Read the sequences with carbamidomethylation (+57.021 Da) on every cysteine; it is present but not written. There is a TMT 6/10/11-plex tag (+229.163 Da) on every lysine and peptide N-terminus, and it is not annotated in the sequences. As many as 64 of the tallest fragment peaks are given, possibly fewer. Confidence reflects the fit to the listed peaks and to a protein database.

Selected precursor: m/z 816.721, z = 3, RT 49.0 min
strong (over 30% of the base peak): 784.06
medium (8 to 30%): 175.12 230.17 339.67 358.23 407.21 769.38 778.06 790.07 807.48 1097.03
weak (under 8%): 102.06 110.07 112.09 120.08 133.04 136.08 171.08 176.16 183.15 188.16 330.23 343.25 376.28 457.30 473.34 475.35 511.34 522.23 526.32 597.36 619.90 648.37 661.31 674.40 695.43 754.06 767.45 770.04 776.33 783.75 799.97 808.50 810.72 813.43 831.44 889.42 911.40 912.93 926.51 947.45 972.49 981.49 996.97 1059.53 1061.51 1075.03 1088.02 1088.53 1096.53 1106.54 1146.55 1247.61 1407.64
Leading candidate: QVS(+79.97)ASELCTSGILDRDTMR [0.98]
Modifications: phosphorylation on S3; Chemical formula: C93[13C]4H168N28[15N]O38PS2; Cleavages seen: 8 of 18; Protein match: Epiplakin (Eppk1, Q8R0W0); Species: Mus musculus; Observed mass: 2447.141 Da
Annotation: 102.06 Imm-E | 112.09 Imm-R-NH3 | 133.04 Imm-C(cam) | 175.12 y1 | 230.17 intact tag | 330.23 a1 | 339.67 y5^2 | 358.23 b1 | 407.21 y3 | 457.30 b2 | 522.23 y4 | 526.32 b3-H3PO4 | 597.36 b4-H3PO4 | 661.31 y5-NH3 | 769.38 y13^2 | 776.33 y6-NH3 | 784.06 prec-H3PO4^3 | 810.72 prec-H2O^3 | 813.43 b6-H3PO4 | 889.42 y7-NH3 | 911.40 b6 | 912.93 y16^2 | 926.51 b7-H3PO4 | 947.45 y17-H3PO4^2 | 972.49 b16-H3PO4^2 | 996.97 y18-H3PO4^2 | 1059.53 y9-NH3 | 1088.53 b18-H3PO4^2 | 1146.55 y10-NH3 | 1247.61 y11-NH3 | 1407.64 y12-NH3

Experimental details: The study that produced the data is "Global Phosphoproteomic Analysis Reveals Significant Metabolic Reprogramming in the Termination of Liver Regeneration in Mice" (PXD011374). The sample was prepared from Mus musculus. The proteins were cleaved with trypsin. Instrument used: Q Exactive Plus. Fragmentation used: HCD.